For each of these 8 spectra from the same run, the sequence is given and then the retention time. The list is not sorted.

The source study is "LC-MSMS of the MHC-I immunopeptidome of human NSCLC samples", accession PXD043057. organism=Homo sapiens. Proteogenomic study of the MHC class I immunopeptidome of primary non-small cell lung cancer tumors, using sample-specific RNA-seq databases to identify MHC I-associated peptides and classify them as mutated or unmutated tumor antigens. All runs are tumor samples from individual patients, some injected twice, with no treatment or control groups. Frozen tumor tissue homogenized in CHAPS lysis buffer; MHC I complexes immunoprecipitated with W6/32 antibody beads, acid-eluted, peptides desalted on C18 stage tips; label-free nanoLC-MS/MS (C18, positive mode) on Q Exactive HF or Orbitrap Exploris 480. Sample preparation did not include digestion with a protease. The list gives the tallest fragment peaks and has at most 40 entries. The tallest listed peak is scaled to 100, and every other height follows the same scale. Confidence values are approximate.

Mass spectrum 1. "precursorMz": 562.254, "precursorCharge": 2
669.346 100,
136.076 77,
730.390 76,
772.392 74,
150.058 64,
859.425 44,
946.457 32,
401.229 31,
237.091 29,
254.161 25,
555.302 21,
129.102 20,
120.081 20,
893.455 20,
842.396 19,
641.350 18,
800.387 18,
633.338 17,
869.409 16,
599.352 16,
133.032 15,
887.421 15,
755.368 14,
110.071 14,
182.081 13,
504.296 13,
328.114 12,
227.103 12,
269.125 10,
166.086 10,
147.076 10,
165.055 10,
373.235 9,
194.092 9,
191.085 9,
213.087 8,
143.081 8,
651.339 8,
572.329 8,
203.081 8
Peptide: RPFPGNMSSM (prob. 99%)
Interpreted peaks: 120.081 (imm(F)), 150.058 (y1+), 237.091 (y2+), 254.161 (b2+), 269.125 (int PGN), 373.235 (a3+), 401.229 (b3+), 555.302 (b5+), 641.350 (a6+), 651.339 (b6-H2O+), 669.346 (b6+), 772.392 (a7+), 800.387 (b7+), 859.425 (a8+), 869.409 (b8-H2O+), 887.421 (b8+)
Looks chimeric with: QTYPEVVRM (2+), giving 504.296 (y4+), 633.338 (y5+), 730.390 (y6+), 893.455 (y7+)
tR = 45.6 min

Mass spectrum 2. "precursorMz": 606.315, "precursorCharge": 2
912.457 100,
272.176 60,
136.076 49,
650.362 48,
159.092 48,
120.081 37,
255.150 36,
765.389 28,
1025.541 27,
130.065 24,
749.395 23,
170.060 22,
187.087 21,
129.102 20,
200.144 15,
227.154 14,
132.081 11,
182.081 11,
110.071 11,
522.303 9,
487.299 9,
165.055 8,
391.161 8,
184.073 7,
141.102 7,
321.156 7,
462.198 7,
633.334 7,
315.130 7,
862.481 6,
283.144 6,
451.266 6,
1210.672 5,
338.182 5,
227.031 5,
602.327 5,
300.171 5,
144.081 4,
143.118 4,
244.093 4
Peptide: WIFDQALRY (prob. 99%)
Interpreted peaks: 120.081 (imm(F)), 136.076 (imm(Y)), 159.092 (imm(W)), 182.081 (y1+), 244.093 (int DQ), 272.176 (a2+), 300.171 (b2+), 315.130 (int DQA), 321.156 (y2-NH3+), 338.182 (y2+), 391.161 (int FDQ), 451.266 (y3+), 462.198 (int FDQA), 522.303 (y4+), 633.334 (y5-NH3+), 650.362 (y5+), 765.389 (y6+), 912.457 (y7+), 1025.541 (y8+)
tR = 74.1 min

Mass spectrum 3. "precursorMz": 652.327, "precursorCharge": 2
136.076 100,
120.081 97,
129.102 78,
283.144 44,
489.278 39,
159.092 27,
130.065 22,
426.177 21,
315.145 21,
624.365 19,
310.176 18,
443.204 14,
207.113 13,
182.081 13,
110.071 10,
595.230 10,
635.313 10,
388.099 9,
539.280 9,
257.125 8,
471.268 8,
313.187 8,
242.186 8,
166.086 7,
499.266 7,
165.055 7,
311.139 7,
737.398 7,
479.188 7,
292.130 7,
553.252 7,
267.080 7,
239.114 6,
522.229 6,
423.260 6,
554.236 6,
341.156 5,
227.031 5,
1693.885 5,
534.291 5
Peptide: FYQQWQLKY (prob. 99%)
Interpreted peaks: 120.081 (imm(F)), 136.076 (imm(Y)), 159.092 (imm(W)), 182.081 (y1+), 242.186 (int LK), 257.125 (int QQ), 283.144 (a2+), 292.130 (int YQ), 310.176 (y2+), 311.139 (b2+), 315.145 (int QW), 423.260 (y3+), 443.204 (int QQW), 534.291 (y4-NH3+), 737.398 (y5+)
tR = 59.3 min

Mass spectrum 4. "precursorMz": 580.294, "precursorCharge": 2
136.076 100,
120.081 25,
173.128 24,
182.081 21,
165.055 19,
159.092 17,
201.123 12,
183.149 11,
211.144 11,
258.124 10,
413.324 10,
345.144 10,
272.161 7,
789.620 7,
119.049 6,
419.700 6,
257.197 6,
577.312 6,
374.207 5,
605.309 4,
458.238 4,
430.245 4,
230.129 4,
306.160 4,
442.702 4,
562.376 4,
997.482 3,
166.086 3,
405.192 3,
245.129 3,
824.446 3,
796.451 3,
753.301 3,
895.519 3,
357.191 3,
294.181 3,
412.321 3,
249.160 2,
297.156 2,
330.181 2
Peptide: TVAWFPLYY (prob. 99%)
Interpreted peaks: 120.081 (imm(F)), 136.076 (imm(Y)), 159.092 (imm(W)), 173.128 (a2+), 182.081 (y1+), 183.149 (int PL-CO), 201.123 (b2+), 211.144 (int PL), 230.129 (int AW-CO), 245.129 (int FP), 258.124 (int AW), 272.161 (b3+), 345.144 (y2+), 357.191 (int VAW), 374.207 (int PLY), 405.192 (int AWF), 430.245 (a4+), 458.238 (b4+), 577.312 (a5+), 605.309 (b5+)
tR = 90.0 min

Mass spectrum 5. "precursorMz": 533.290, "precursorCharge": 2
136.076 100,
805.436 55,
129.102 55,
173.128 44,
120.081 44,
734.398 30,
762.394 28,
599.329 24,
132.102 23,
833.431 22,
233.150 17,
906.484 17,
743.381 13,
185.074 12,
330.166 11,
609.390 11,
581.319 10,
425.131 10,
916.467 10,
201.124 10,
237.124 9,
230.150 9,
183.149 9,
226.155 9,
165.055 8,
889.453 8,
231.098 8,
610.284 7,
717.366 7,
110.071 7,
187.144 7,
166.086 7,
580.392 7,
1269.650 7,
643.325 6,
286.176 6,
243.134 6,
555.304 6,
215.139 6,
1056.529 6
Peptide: RPPFTYATL (prob. 99%)
Interpreted peaks: 120.081 (imm(F)), 132.102 (y1+), 136.076 (imm(Y)), 215.139 (y2-H2O+), 233.150 (y2+), 286.176 (y3-H2O+), 581.319 (b5-H2O+), 599.329 (b5+), 734.398 (a6+), 762.394 (b6+), 805.436 (a7+), 833.431 (b7+), 916.467 (b8-H2O+)
tR = 56.9 min

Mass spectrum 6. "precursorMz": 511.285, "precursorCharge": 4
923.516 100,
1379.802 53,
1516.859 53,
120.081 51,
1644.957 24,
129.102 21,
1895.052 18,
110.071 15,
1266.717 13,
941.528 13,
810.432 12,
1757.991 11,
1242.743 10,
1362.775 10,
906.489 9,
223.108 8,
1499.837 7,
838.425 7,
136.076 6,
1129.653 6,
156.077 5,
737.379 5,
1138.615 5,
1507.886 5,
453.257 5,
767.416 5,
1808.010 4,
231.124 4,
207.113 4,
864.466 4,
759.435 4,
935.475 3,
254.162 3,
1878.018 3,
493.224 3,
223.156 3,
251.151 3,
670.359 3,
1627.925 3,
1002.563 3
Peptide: FSYKHLKHERLRKYH (prob. 99%)
Interpreted peaks: 110.071 (imm(H)), 120.081 (imm(F)), 136.076 (imm(Y)), 156.077 (y1+), 207.113 (a2+), 223.156 (int HL-CO), 251.151 (int HL), 1138.615 (y8+), 1266.717 (y9+), 1362.775 (y10-NH3+), 1379.802 (y10+), 1499.837 (y11-NH3+), 1516.859 (y11+), 1627.925 (y12-NH3+), 1644.957 (y12+), 1808.010 (y13+), 1878.018 (y14-NH3+), 1895.052 (y14+)
tR = 20.1 min

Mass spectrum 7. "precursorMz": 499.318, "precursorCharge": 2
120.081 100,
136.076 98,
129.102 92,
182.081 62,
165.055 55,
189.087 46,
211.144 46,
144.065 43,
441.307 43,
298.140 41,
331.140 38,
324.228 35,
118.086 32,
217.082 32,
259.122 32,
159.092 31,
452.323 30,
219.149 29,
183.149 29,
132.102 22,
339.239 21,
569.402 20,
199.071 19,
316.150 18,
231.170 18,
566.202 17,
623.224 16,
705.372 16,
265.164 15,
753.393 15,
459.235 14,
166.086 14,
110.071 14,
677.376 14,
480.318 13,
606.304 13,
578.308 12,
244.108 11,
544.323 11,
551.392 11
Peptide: DTVIKPLLV (prob. 99%)
Interpreted peaks: 118.086 (y1+), 189.087 (a2+), 199.071 (b2-H2O+), 217.082 (b2+), 231.170 (y2+), 298.140 (b3-H2O+), 316.150 (b3+), 324.228 (int PLL), 339.239 (int IKP), 441.307 (y4+), 452.323 (int IKPL), 569.402 (y5+)
tR = 62.1 min

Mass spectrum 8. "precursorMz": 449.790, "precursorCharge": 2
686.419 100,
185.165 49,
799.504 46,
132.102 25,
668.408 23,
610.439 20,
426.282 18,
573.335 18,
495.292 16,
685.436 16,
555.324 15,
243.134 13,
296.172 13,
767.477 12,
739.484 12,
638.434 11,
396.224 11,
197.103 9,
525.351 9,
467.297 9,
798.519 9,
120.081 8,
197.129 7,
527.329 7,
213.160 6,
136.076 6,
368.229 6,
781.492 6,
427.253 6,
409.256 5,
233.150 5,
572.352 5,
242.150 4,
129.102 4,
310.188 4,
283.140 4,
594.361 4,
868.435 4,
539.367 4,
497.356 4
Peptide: VIGRVLEL (prob. 99%)
Interpreted peaks: 132.102 (y1+), 185.165 (a2+), 213.160 (b2+), 243.134 (y2-H2O+), 409.256 (b4-NH3+), 426.282 (b4+), 497.356 (a5+), 525.351 (b5+), 610.439 (a6+), 638.434 (b6+), 668.408 (y6-H2O+), 686.419 (y6+), 739.484 (a7+), 767.477 (b7+), 781.492 (y7-H2O+), 799.504 (y7+)
tR = 59.0 min